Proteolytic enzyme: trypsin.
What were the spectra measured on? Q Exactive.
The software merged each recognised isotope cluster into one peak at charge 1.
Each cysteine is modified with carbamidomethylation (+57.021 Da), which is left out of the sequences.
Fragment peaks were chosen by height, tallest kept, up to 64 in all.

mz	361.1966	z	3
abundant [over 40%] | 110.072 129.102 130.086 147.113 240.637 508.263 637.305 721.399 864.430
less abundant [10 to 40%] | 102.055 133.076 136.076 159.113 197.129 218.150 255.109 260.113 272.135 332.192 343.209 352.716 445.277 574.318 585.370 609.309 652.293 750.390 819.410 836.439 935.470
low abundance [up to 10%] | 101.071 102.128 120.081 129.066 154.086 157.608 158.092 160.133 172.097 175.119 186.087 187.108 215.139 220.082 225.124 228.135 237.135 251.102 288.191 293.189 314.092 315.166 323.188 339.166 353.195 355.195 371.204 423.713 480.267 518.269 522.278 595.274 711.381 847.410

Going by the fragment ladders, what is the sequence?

In neutral form, the 3+ precursor at m/z 361.1966 has a mass of 1080.568 Da.

The y series is read from the C-terminus and starts from water plus a proton (19.018):
y1 147.113: +128.095 = K
y2 218.150: +71.037 = A
y3 332.192: +114.042 = N
y4 445.277: +113.085 = L/I
y5 574.318: +129.041 = E
y6 711.381: +137.063 = H
Step from the last y ion to MH+: 370.19 = a gap that this step does not resolve

b series, reading in from the N-terminus, initial value a proton (1.007):
b2 272.135: +271.128 = a mass that would fit D + R
b3 371.204: +99.069 = V
b4 508.263: +137.059 = H
b5 637.305: +129.042 = E
b6 750.390: +113.085 = L/I
b7 864.430: +114.040 = N
b8 935.470: +71.040 = A
MH+ less water exceeds the last b ion by 128.09, corresponding to K

From these steps alone: <gap 271.128>VHELNAK. Any L could be I.

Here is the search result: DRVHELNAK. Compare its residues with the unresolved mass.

- DR: calculated 271.128, observed 271.128
Whole peptide: calculated 1080.568 Da, measured 1080.568.

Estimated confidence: almost certain, 99%
Marked peaks:
immonium E 102.055
immonium H 110.072
y_1-18 129.102
y_1-17 130.086
y_1 147.113
internal NA-28 158.092
internal NA 186.087
y_2 218.150
internal LN 228.135
internal VH 237.135
b_2-17 255.109
b_2 272.135
y_3-17 315.166
y_3 332.192
a_3 343.209
b_3-18 353.195
precursor-18(3+) 355.195
b_3 371.204
b_7-18(2+) 423.713
y_4 445.277
a_4 480.267
b_4 508.263
internal RVHE 522.278
y_5 574.318
a_5 609.309
b_5 637.305
y_6 711.381
b_6 750.390
a_7 836.439
b_7-17 847.410
b_7 864.430
b_8 935.470